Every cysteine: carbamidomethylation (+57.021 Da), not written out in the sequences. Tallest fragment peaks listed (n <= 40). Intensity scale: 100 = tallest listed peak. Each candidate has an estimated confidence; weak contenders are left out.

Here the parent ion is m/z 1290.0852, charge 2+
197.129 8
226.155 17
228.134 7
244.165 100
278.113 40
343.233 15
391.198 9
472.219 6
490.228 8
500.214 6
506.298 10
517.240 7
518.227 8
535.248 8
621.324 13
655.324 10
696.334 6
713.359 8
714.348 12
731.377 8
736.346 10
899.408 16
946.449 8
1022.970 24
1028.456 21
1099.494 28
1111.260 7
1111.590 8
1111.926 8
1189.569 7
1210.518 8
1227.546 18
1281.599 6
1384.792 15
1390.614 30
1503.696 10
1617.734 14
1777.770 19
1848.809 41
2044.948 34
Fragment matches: y2 (244.165) | y3 (343.233) | y4 (506.298) | y5 (621.324) | y6 (736.346) | y7 (899.408) | y8 (1028.456) | y9 (1099.494) | y10 (1227.546) | y11 (1390.614) | y12 (1503.696) | y13 (1617.734) | y14 (1777.770) | y15 (1848.809) | y17 (2044.948) | y17++ (1022.970) | b2 (278.113) | b3 (391.198) | b5 (535.248) | b7 (731.377) | b11 (1189.569) | y2-H2O (226.155) | y10-NH3 (1210.518) | b5-H2O (517.240) | b5-NH3 (518.227) | b7-H2O (713.359) | b7-NH3 (714.348) | internal-PV (197.129) | internal-NL (228.134) | internal-PVACNL (655.324)
Assignment: YNLGSPVACNLYQAEYDDYVPK
Probability: 90%
Mods: only the fixed ones
Elemental formula: C116H167N27O38S
Calculated monoisotopic mass: 2578.1686 Da
Mass error: -4.9 ppm
Explained intensity: 88%
Bonds covered: 17 of 21
Protein match: Phosphatidylethanolamine-binding protein 1 (NEMVEDRAFT_v1g127212, A7SQ87)
Location: 111-132
Taxon: Nematostella vectensis
Measured neutral mass: 2578.156 Da
Residues the ladder does not order: Y1-N2, G4-S5, P6-V7, P21-K22

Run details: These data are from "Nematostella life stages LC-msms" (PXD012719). Material from Nematostella vectensis was analysed. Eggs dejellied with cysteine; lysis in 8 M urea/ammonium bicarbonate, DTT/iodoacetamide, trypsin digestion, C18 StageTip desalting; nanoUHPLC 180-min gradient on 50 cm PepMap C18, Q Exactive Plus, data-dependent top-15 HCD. Protease for the digest: trypsin. Precursor fragmentation: HCD.